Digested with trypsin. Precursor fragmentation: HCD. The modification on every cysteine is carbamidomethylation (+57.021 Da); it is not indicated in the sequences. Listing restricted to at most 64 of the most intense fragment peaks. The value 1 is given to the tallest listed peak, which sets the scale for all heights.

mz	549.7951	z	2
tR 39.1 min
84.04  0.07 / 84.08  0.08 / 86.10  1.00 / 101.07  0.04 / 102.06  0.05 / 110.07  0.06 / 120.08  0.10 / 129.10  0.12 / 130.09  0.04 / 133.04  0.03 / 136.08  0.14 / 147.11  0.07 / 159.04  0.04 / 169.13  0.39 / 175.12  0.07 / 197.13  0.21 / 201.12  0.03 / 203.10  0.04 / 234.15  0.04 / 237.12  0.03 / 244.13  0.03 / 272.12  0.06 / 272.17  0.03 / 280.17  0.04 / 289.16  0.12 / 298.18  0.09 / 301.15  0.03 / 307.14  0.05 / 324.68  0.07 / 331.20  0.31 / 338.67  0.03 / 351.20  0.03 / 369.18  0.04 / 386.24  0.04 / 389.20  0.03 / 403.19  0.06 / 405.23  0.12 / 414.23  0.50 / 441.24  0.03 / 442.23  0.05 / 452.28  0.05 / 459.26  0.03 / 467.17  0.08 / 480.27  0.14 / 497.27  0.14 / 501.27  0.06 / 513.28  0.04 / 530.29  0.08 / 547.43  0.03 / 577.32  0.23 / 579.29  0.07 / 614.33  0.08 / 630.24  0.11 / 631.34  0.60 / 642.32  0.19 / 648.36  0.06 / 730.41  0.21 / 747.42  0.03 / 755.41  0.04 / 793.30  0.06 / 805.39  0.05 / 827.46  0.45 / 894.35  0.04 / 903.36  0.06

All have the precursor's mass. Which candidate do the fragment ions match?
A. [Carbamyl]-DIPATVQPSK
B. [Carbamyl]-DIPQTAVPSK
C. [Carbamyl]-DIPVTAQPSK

C. Totals of matched b and y ions: 10 for A, 9 for B and 12 for C.

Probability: 0.99
Labelled peaks: 147.11 y1, 234.15 y2, 331.20 y3, 459.26 y4, 530.29 y5, 631.34 y6, 730.41 y7, 827.46 y8, 414.23 y8++, 159.04 b1, 272.12 b2, 369.18 b3, 129.10 y1-H2O, 130.09 y1-NH3, 441.24 y4-H2O, 442.23 y4-NH3, 405.23 y8-H2O++, 244.13 a2, 169.13 int. PV-CO, 197.13 int. PV, 201.12 int. VT, 280.17 int. PVT-H2O, 298.18 int. PVT, 301.15 int. TAQ, 497.27 int. PVTAQ, 84.04 imm Q-NH3, 84.08 imm K-NH3, 86.10 imm L/I, 101.07 imm Q